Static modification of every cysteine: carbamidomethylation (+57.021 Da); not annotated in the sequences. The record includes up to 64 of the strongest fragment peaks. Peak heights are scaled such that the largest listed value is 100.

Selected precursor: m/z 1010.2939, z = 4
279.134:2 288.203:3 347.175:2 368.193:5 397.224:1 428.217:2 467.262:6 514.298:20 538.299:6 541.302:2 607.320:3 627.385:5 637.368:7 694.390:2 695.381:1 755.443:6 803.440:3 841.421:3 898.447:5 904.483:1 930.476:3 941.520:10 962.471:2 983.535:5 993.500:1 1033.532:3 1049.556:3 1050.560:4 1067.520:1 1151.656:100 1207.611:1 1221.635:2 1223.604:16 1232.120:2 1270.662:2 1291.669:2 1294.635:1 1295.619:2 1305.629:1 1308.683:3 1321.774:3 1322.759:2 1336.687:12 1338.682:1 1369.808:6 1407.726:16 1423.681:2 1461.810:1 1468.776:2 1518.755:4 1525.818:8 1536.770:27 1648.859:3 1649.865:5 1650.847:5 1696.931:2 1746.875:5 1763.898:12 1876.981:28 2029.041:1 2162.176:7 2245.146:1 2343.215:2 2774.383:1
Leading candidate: LQVEHPVTEW[+3.9949]IAEINLPAAQVAVGM[+15.9949]GIPLWQIPEIR (tentative, 45%) or LQVEHPVTEW[+3.9949]IAEINLPAAQVAVGM[+15.9949]GIPLWQIPELR (tentative, 45%)
Leucine and isoleucine cannot be told apart here.
Precursor neutral mass: 4037.146 Da
Labelled peaks for the first candidate: y2 = 288.203, y4 = 514.298, y5 = 627.385, y6 = 755.443, y7 = 941.520, y9 = 1151.656, y11 = 1321.774, y13 = 1525.818, y20 = 2162.176, b5 = 607.320, b7 = 803.440, b8 = 904.483, b9 = 1033.532, b10 = 1223.604, b11 = 1336.687, b12 = 1407.726, b13 = 1536.770, b14 = 1649.865, b15 = 1763.898, b16 = 1876.981, b21 = 2343.215, b13-H2O = 1518.755, b15-NH3 = 1746.875, b16-NH3++ = 930.476, b19-H2O++ = 1049.556, internal-PAAQ = 368.193, internal-PLW = 397.224, internal-AEIN = 428.217, internal-PAAQV = 467.262, internal-PAAQVA = 538.299

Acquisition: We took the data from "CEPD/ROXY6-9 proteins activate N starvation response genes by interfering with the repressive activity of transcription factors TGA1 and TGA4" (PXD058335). The sample was prepared from Arabidopsis thaliana. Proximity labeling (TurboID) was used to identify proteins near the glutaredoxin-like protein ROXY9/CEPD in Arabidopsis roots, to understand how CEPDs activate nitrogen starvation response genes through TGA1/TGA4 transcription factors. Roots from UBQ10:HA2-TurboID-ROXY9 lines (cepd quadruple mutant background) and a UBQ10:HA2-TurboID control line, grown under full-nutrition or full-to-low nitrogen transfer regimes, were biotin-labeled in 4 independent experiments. Sample conditions: strain: Col-0; material: root; treatment: biotin 150 µM, 1 h; extract: streptavidin pull-down of biotinylated proteins. Proteolysis was carried out with trypsin. What were the spectra measured on? Q Exactive HF. Peaks come from MaxQuant's processed lists, in which most multiply charged fragments are given as 1+.